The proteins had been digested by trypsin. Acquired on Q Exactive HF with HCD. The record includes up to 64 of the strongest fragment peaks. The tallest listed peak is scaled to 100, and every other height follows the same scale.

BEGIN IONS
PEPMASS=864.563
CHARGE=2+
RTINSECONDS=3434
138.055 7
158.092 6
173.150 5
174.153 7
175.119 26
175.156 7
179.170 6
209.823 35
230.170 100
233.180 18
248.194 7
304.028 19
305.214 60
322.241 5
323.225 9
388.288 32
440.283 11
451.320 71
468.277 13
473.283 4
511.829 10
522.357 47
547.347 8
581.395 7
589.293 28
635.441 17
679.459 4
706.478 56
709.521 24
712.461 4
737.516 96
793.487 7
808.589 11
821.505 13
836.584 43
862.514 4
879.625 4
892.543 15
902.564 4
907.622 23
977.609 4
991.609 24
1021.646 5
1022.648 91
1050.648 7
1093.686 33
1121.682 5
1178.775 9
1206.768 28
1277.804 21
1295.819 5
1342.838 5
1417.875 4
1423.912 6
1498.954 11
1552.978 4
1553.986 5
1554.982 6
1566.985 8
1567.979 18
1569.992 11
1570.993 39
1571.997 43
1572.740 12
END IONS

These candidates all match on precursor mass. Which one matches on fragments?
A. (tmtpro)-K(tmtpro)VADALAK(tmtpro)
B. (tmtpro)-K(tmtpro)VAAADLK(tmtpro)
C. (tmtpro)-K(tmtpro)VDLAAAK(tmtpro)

Answer: A
The b and y ion matches total 16 for A, 8 for B and 8 for C.

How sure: near certain, 99%
Matched peaks:
451.320: y1
522.357: y2
635.441: y3
706.478: y4
821.505: y5
892.543: y6
991.609: y7
737.516: b1
836.584: b2
907.622: b3
1022.648: b4
511.829: b4^2+
1093.686: b5
547.347: b5^2+
1206.768: b6
1277.804: b7
709.521: a1
808.589: a2
879.625: a3
1178.775: a6
305.214: whole tag